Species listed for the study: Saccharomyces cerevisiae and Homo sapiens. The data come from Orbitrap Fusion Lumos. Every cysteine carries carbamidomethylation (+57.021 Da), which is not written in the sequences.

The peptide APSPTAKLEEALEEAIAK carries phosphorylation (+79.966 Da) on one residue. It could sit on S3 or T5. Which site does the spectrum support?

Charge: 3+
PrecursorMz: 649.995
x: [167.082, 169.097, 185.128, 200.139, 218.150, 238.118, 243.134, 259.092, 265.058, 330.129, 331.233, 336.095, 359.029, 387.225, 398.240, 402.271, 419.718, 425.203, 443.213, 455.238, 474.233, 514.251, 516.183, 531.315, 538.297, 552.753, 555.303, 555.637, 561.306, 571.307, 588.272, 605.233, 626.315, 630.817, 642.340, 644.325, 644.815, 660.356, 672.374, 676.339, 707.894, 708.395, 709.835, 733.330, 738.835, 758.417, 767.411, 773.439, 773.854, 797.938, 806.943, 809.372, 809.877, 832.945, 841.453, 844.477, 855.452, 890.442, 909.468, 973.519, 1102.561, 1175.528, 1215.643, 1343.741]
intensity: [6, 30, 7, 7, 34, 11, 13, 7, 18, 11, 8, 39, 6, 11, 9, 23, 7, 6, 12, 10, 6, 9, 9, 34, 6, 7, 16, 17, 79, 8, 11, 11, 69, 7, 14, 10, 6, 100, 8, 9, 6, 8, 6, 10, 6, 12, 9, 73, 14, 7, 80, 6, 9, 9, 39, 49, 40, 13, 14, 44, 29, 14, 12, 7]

The fragment evidence, b3 at 336.095, y14²⁺ at 758.417 and y15²⁺ at 806.943, agrees with S3 but not with T5. The site turns out to be S3: APS[Phospho]PTAKLEEALEEAIAK.

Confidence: 98%
Identified fragments:
660.356	y6
806.943	y15²⁺
773.439	y7
626.315	y17³⁺
844.477	y8
973.519	y9
336.095	b3
841.453	y16-H3PO4²⁺
531.315	y5
218.150	y2
169.097	b2
1102.561	y10
402.271	y4
265.058	internal PS[Phospho]
1175.528	b11
773.854	b14²⁺
642.340	y6-H2O
243.134	internal LE
890.442	y16²⁺
1215.643	y11
443.213	internal LEEA
758.417	y14²⁺
330.129	internal EEA
605.233	b6
238.118	b3-H3PO4
588.272	b11²⁺
387.225	y7²⁺
733.330	b7
516.183	b5-H2O
809.877	b15²⁺ 13C
398.240	internal PTAK
331.233	y3
708.395	y13²⁺ 13C
672.374	y12²⁺
200.139	y2-H2O
552.753	b10²⁺
1343.741	y12
797.938	y15-H2O²⁺
185.128	internal AL
259.092	internal EE
707.894	y13²⁺
644.815	b12²⁺
538.297	y15³⁺
809.372	b15²⁺